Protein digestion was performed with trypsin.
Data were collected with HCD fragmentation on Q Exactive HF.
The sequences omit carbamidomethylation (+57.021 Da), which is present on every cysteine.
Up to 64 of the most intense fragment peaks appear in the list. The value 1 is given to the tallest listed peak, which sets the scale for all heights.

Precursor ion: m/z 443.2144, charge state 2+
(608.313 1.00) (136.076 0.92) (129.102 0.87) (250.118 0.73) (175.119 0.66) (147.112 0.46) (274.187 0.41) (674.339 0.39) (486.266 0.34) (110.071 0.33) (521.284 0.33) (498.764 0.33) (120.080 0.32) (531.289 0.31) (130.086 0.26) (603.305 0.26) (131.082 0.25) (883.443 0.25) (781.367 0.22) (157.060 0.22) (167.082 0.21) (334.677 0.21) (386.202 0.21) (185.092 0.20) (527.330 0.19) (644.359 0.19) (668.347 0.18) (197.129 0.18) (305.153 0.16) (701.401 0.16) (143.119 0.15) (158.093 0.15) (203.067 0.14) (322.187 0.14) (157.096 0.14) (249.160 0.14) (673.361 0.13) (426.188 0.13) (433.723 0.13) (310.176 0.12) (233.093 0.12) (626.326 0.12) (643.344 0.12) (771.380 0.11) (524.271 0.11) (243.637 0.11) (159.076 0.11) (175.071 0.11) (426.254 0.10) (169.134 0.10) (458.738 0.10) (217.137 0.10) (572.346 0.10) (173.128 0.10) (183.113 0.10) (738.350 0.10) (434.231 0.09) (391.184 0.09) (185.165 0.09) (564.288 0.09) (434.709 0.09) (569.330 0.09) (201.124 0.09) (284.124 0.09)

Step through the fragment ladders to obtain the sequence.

Since the precursor at m/z 443.2144 has charge 2+, its neutral mass is 884.414 Da.

With water plus a proton (19.018) as the starting point, the y ladder from the C-terminus reads:
y1 175.119: +156.101 = R
y2 322.187: +147.068 = F
y4 521.284: +199.097 = a gap, perhaps A + Q
y5 608.313: +87.029 = S
y6 771.380: +163.067 = Y
Between the last y ion and the whole peptide (MH+): 114.04 = N

Combined: NYS(199.097 Da)FR. These steps give only the mass of each gap.

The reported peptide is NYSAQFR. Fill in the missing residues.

199.097: AQ, 199.096 by calculation
Calculated mass 884.414 Da; observed 884.414 Da.

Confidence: almost certain, 99%
Explained peaks:
| m/z | ion |
|---|---|
| 608.313 | y5+ |
| 136.076 | immonium Y |
| 250.118 | a2+ |
| 175.119 | y1+ |
| 521.284 | y4+ |
| 120.080 | immonium F |
| 158.093 | y1-NH3+ |
| 322.187 | y2+ |
| 771.380 | y6+ |
| 434.709 | prec-NH3++ |